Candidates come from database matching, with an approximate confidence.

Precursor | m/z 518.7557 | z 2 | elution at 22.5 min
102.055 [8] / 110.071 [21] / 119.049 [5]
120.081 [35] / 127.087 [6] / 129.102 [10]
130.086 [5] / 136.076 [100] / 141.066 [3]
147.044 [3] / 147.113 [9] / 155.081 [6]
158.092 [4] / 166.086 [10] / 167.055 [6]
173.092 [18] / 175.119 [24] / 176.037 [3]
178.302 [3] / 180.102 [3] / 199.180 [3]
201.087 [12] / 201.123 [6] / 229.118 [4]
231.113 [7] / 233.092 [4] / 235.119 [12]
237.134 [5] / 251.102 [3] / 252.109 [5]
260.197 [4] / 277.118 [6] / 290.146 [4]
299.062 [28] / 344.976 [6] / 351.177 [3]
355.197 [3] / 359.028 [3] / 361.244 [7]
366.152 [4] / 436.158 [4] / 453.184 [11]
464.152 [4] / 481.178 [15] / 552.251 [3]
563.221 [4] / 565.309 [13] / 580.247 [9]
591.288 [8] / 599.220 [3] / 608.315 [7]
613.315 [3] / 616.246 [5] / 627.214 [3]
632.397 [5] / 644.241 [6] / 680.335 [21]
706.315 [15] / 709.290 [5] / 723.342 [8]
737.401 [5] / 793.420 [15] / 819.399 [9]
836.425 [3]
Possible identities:
- AEIDFK(+43.01)DR (0.85)
- another sequence or form (0.15)
Modifications: carbamylation on K6; Formula: C44H69N13O16; Theoretical neutral mass: 1035.4985 Da; Error: -1.6 ppm; Explained intensity: 26%; Stretches of unproven order: A1-E2, F5-K6
What each peak is: 175.119: y1, 290.146: y2, 608.315: y4, 723.342: y5, 836.425: y6, 201.087: b2, 158.092: y1-NH3, 591.288: y4-NH3, 706.315: y5-NH3, 819.399: y6-NH3, 173.092: a2, 102.055: immonium E, 120.081: immonium F

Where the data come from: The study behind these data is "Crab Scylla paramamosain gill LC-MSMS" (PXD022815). Sample from Scylla paramamosain. Proteins were digested with trypsin. The mass spectrometer used was Orbitrap Fusion Lumos, with HCD as the fragmentation method.